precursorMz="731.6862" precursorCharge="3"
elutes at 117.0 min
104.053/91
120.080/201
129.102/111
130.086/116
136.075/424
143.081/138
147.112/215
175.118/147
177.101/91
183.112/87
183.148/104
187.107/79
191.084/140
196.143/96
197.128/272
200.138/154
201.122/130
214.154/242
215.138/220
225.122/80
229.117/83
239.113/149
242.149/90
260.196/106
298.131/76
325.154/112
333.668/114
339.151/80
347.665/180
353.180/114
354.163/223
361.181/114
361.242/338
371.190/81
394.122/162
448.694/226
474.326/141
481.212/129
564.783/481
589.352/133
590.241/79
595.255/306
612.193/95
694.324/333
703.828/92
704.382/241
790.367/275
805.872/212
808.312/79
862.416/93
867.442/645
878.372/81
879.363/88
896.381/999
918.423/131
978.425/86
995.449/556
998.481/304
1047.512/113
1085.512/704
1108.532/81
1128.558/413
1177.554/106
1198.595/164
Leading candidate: THNQNVSDVLSMYDDITIK, almost certain
PTMs: none | Molecular formula: C93H149N25O34S | Monoisotopic mass: 2192.0419 Da | Mass error: -2.4 ppm | Backbone bonds with an ion: 15 of 18 | Observed mass: 2192.037 Da
Annotated peaks: 147.11 is y1 | 260.20 is y2 | 361.24 is y3 | 474.33 is y4 | 589.35 is y5 | 704.38 is y6 | 867.44 is y7 | 998.48 is y8 | 1085.51 is y9 | 1198.60 is y10 | 239.11 is b2 | 481.21 is b4 | 595.26 is b5 | 298.13 is b5++ | 694.32 is b6 | 347.67 is b6++ | 896.38 is b8 | 448.69 is b8++ | 995.45 is b9 | 1108.53 is b10 | 129.10 is y1-H2O | 130.09 is y1-NH3 | 339.15 is b6-NH3++ | 878.37 is b8-H2O | 879.36 is b8-NH3 | 978.43 is b9-NH3 | 1177.55 is b11-H2O | 183.11 is int. LS-H2O | 187.11 is int. VS | 197.13 is int. IT-H2O | 201.12 is int. LS | 215.14 is int. IT | 229.12 is int. DI | 394.12 is int. YDD | 104.05 is imm M | 136.08 is imm Y

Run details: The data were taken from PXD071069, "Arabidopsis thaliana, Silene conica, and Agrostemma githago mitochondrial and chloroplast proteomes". Experimental condition: organism: Arabidopsis thaliana; strain: Col-0; material: purified chloroplasts from rosette leaves; time: about 9 weeks after sowing; medium: potting mix, short day (10 h light); extract: PreOmics iST lysis, S-trap tryptic digest. Proteolysis: trypsin. Precursors were fragmented using HCD; instrument: Q Exactive HF.